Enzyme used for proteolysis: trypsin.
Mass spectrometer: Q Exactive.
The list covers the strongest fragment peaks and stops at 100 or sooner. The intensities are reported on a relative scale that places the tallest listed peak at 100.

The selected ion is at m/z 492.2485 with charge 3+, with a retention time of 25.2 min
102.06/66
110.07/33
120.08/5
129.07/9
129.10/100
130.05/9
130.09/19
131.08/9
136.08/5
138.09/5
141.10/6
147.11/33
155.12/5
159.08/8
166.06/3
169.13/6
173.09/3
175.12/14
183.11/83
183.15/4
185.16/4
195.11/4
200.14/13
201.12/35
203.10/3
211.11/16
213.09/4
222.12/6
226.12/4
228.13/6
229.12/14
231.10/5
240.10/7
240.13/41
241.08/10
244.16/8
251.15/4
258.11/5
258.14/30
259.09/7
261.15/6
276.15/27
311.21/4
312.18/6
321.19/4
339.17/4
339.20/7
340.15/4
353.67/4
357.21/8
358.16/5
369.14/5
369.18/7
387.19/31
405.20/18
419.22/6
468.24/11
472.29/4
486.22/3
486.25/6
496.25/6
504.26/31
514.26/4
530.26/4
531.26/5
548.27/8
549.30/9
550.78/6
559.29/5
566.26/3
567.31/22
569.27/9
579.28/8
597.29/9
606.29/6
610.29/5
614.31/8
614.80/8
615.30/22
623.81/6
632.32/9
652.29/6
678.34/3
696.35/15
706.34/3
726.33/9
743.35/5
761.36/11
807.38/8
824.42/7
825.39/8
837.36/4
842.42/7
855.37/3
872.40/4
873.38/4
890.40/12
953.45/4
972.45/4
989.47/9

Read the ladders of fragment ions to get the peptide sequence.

The precursor has m/z 492.2485 and charge 3+, which gives a neutral mass of 1473.724 Da.

Here is the y series, read from the C-terminus and starting from water plus a proton (19.018):
y1 147.11: +128.09 = K
y2 276.15: +129.04 = E
y3 405.20: +129.05 = E
y4 504.26: +99.06 = V
y5 632.32: +128.06 = Q
y6 761.36: +129.04 = E
y7 890.40: +129.04 = E
y8 989.47: +99.07 = V
Spacing between the final y ion and MH+: 485.26 = residues left unassigned

Beginning at a proton (1.007), read the b ions from the N-terminus:
b2 229.12: +228.11 = maybe D + L/I, or E + V, or M + P; order not shown
b3 358.16: +129.04 = E
b4 486.25: +128.09 = K

Result: <228.11>EKVEEQVEEK, incomplete where a mass is shown.

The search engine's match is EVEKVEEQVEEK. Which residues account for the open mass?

- EV: calculated 228.111, observed 228.11
Total: 1473.720 Da calculated, 1473.724 Da from the precursor.

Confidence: 99%
Ion assignments: y1-H2O = 129.10; a1 = 102.06; a2 = 201.12; y1 = 147.11; y4 = 504.26; y3-H2O = 387.19; y2-H2O = 258.14; y2 = 276.15; b5-H2O = 567.31; y5-NH3 = 615.30; y1-NH3 = 130.09; y3 = 405.20; b2-H2O = 211.11; b6-H2O = 696.35; b2 = 229.12; internal QV-CO = 200.14; y7 = 890.40; b4-H2O = 468.24; y6 = 761.36; internal EE-H2O = 241.08; y5 = 632.32; y8 = 989.47; y5-H2O = 614.31; internal VEK = 357.21; y10-H2O(2+) = 614.80; b7-H2O = 825.39; internal VEK-H2O = 339.20; internal EQ-H2O = 240.10; internal EE = 259.09; b4 = 486.25; internal QV = 228.13; y10(2+) = 623.81; y9-NH3(2+) = 550.78; internal EQ = 258.11; internal EE-CO = 231.10; y9(2+) = 559.29; y6-H2O = 743.35; b3 = 358.16; y8-NH3 = 972.45; y7-NH3 = 873.38; b3-H2O = 340.15; b8-H2O = 953.45; y7-H2O = 872.40; internal VEEQ = 486.22; y3(2+) = 203.10